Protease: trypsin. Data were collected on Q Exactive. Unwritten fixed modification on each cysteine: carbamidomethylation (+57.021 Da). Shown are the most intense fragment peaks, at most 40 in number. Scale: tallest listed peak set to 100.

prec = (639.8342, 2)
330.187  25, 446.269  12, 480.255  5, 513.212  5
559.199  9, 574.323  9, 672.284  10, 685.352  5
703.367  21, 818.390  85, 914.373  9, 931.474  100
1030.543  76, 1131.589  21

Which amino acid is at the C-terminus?
Lysine, symbol K.

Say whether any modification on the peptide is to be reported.
No modification to report.

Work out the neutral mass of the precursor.
It comes to 1277.654 Da, via (m/z − 1.00728) × 2.

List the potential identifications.
FTVIDEQGEIK - 99%

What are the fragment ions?
b3-H2O = 330.187, y5 = 574.323, y6-H2O = 685.352, y6 = 703.367, y7 = 818.390, y8 = 931.474, y9 = 1030.543, y10 = 1131.589

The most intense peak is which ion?
That's y8 at m/z 931.474, in other words the last 8 residues (IDEQGEIK), charge 1+.

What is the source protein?
D-ribulose kinase (XK1, Q8L794), residues 68 to 78; it is shared, with other genes numbering 5.

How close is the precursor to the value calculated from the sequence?
Expected m/z 639.8324; deviation +2.7 ppm.

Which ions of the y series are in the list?
y5, y6, y7, y8, y9 and y10.